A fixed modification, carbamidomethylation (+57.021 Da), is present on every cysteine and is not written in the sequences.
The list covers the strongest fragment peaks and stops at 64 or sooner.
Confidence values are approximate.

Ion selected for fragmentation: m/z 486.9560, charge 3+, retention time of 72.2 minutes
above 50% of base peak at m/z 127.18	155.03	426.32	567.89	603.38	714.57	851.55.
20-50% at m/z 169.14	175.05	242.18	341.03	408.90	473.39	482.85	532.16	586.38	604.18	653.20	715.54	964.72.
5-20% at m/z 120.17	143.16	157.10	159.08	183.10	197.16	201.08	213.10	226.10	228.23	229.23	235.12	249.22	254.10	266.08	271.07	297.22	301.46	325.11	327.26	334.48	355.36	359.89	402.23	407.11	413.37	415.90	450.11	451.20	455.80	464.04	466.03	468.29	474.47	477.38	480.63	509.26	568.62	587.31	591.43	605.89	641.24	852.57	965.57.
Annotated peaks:
175.05  y1
402.23  y4
473.39  y5
586.38  y6
714.57  y7
851.55  y8
426.32  y8^2
964.72  y9
482.85  y9^2
567.89  y11^2
603.38  y12^2
653.20  y13^2
155.03  b2
254.10  b3
325.11  b4
157.10  y1-H2O
327.26  y3-H2O
477.38  b6-H2O
127.18  a2
226.10  a3
474.47  y5+i
587.31  y6+i
715.54  y7+i
852.57  y8+i
965.57  y9+i
Peptide: GPVAAVLHQLAGGLR (confidence 0.99)
Modified residues: none | Formula: C65H111N21O17 | Calculated monoisotopic mass: 1457.8467 Da | Mass error: -0.3 ppm | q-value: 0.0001 | Protein: Inosine-5'-monophosphate dehydrogenase (guaB, A0A1S1P243) | Taxon: Methylorubrum extorquens | Precursor neutral mass: 1457.846 Da | Stretches of unproven order: G1-P2, A5-V6, G12-L14

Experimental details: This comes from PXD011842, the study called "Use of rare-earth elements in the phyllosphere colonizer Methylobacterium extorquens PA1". The origin of the sample is Methylorubrum extorquens PA1. The sample: strain: PA1; material: bacterial cells. Proteolysis was carried out with trypsin. Mass spectrometer: Orbitrap Fusion. Fragmentation method: HCD. MS2 resolution: low (0.5 m/z tolerance).